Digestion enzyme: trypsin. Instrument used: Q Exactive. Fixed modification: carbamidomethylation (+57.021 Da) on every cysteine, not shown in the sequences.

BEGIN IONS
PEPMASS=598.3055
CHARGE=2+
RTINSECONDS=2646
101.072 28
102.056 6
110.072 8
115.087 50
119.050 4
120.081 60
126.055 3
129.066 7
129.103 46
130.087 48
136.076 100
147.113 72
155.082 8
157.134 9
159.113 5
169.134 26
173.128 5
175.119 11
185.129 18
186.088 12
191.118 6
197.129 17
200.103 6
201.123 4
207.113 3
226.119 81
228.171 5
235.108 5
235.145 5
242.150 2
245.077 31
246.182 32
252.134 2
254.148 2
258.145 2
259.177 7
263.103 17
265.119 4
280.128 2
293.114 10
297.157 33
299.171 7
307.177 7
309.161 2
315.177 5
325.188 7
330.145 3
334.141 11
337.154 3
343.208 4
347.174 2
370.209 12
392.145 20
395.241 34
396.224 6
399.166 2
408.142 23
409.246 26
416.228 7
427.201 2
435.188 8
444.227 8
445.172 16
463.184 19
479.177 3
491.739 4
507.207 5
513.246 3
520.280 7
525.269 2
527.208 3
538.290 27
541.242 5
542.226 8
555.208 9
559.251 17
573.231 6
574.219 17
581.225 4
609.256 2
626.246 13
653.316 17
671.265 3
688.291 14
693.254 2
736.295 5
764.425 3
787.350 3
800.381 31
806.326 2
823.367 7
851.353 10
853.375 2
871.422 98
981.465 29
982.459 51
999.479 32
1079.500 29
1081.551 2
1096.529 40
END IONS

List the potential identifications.
VPQAFDEYVK (prob. 0.99)

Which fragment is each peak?
101.072: immonium Q, 102.056: immonium E, 120.081: immonium F, 129.103: y1-H2O, 130.087: y1-NH3, 136.076: immonium Y, 147.113: y1, 169.134: a2, 197.129: b2, 200.103: int QA, 226.119: int PQ, 228.171: y2-H2O, 235.108: int FD-CO, 245.077: int DE, 246.182: y2, 263.103: int FD, 265.119: int EY-CO, 293.114: int EY, 297.157: int PQA, 307.177: b3-H2O, 325.188: b3, 334.141: int AFD, 347.174: int QAF, 392.145: int FDE, 396.224: b4, 408.142: int DEY, 409.246: y3, 444.227: int PQAF, 463.184: int AFDE, 507.207: int DEYV, 520.280: y4-H2O, 538.290: y4, 555.208: int FDEY, 559.251: int PQAFD, 653.316: y5, 688.291: int PQAFDE, 800.381: y6, 871.422: y7, 981.465: y8-H2O, 982.459: y8-NH3, 999.479: y8, 1079.500: y9-NH3, 1096.529: y9